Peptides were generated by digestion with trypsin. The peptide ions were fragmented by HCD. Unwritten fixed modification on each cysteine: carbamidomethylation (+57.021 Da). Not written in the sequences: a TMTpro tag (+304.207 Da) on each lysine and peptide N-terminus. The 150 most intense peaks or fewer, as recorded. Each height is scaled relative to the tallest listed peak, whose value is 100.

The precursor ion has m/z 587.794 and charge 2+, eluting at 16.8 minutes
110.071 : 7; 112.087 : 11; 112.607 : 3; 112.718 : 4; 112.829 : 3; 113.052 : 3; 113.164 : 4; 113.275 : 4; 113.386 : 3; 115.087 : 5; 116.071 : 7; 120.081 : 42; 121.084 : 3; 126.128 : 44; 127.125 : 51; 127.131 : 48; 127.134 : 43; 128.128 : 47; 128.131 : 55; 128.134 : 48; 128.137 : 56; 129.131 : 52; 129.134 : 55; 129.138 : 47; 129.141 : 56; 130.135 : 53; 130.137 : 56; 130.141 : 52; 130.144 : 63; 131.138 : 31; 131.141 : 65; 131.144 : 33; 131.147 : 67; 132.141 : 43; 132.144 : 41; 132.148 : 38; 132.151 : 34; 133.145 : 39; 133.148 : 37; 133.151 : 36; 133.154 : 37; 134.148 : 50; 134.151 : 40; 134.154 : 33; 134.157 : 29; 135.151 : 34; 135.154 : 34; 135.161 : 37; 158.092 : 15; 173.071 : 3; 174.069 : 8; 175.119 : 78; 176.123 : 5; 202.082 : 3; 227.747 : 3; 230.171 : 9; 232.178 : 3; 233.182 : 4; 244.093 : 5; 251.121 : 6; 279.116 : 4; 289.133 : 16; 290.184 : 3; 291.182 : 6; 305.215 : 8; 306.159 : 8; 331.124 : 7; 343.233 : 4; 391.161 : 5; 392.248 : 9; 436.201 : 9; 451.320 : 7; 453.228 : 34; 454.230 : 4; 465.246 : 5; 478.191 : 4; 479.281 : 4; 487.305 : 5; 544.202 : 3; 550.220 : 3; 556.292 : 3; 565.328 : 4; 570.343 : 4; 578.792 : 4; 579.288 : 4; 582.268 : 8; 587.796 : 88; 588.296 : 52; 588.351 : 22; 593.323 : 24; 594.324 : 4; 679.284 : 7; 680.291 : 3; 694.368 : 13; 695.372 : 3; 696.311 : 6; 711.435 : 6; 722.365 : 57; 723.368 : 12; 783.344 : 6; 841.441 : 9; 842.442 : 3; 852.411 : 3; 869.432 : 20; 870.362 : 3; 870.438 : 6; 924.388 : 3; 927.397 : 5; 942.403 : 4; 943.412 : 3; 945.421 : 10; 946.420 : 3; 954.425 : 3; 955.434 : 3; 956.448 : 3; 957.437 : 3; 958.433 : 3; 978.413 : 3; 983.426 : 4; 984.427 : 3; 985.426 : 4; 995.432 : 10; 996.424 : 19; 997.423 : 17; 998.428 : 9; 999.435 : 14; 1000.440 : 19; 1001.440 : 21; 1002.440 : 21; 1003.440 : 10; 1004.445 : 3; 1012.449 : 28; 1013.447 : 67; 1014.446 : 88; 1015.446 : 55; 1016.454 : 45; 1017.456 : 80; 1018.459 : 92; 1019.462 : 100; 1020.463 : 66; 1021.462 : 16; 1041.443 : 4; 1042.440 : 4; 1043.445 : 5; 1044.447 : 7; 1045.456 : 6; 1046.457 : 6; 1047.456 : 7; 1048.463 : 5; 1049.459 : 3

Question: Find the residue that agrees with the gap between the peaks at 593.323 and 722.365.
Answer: The separation is 129.042, consistent with glutamate (E) at residue mass 129.043.

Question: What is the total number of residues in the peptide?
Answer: Its length is 7 residues.

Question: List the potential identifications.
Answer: SSNEFMR
How sure: secure

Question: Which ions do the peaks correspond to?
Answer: 112.087 imm R-17 | 120.081 imm F | 121.084 imm F iso1 | 126.128 reporter ion | 127.125 reporter ion | 127.131 reporter ion | 127.134 reporter ion | 128.128 reporter ion | 128.131 reporter ion | 128.134 reporter ion | 128.137 reporter ion | 129.131 reporter ion | 129.134 reporter ion | 129.138 reporter ion | 129.141 reporter ion | 130.135 reporter ion | 130.137 reporter ion | 130.141 reporter ion | 130.144 reporter ion | 131.138 reporter ion | 131.141 reporter ion | 131.144 reporter ion | 131.147 reporter ion | 132.141 reporter ion | 132.144 reporter ion | 132.148 reporter ion | 132.151 reporter ion | 133.145 reporter ion | 133.148 reporter ion | 133.151 reporter ion | 133.154 reporter ion | 134.148 reporter ion | 134.151 reporter ion | 134.154 reporter ion | 134.157 reporter ion | 135.151 reporter ion | 135.154 reporter ion | 135.161 reporter ion | 158.092 y1-17 | 175.119 y1 | 176.123 y1 iso1 | 289.133 y2-17 | 305.215 intact tag | 306.159 y2 | 331.124 int(SNE) | 391.161 int(NEF) | 392.248 b1 | 436.201 y3-17 | 453.228 y3 | 454.230 y3 iso1 | 478.191 int(SNEF) | 479.281 b2 | 565.328 a3 | 578.792 p-18^2+ | 582.268 y4 | 587.796 p^2+ | 588.296 p^2+ iso1 | 593.323 b3 | 594.324 b3 iso1 | 679.284 y5-17 | 680.291 y5-17 iso1 | 694.368 a4 | 695.372 a4 iso1 | 696.311 y5 | 722.365 b4 | 723.368 b4 iso1 | 783.344 y6 | 841.441 a5 | 842.442 a5 iso1 | 852.411 b5-17 | 869.432 b5 | 870.438 b5 iso1

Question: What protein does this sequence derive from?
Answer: Fanconi anemia group I protein (FANCI, Q9NVI1), residues 834 to 840.

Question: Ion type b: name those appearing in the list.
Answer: b1, b2, b3, b4 and b5.

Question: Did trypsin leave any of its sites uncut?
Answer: Missed cleavages: none.